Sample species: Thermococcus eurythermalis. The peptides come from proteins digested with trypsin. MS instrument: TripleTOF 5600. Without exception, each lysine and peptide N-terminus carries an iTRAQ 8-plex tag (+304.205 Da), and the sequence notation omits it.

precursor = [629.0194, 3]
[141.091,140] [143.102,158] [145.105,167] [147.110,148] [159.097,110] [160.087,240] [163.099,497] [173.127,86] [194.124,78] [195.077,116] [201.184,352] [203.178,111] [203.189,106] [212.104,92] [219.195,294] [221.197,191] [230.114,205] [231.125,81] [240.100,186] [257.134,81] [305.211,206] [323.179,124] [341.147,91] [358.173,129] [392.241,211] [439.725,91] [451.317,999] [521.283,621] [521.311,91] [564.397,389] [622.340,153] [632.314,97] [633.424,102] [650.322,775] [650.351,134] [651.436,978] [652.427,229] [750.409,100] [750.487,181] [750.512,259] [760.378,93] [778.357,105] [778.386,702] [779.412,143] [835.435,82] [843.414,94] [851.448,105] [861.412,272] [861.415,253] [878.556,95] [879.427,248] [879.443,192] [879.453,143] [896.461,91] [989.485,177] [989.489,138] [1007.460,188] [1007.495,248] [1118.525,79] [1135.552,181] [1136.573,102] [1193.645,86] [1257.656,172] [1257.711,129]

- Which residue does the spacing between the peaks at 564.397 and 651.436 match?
  A gap of 87.039 fits serine (S), residue mass 87.032.

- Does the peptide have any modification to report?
  No.

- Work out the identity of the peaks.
  451.317 (y1 +K) | 564.397 (y2 +L) | 651.436 (y3 +S) | 750.512 (y4 +V) | 878.556 (y5 +Q) | 392.241 (b1 +S) | 521.283 (b2 +E) | 650.322 (b3 +E) | 778.386 (b4 +Q) | 879.443 (b5 +T) | 1007.495 (b6 +Q) | 1135.552 (b7 +Q) | 633.424 (y3-H2O) | 632.314 (b3-H2O) | 760.378 (b4-H2O) | 861.415 (b5-H2O) | 989.485 (b6-H2O) | 1118.525 (b7-NH3) | 622.340 (a3) | 212.104 (internal QT-H2O) | 230.114 (internal QT) | 358.173 (internal QTQ) | 305.211 (tag ion)

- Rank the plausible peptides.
  SEEQTQQVSLK - 99%

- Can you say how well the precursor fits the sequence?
  Theoretical m/z = 629.0211, thus error = -2.7 ppm.

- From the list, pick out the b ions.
  b1, b2, b3, b4, b5, b6 and b7.

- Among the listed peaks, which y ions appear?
  y1, y2, y3, y4 and y5.

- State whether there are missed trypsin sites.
  Zero missed sites.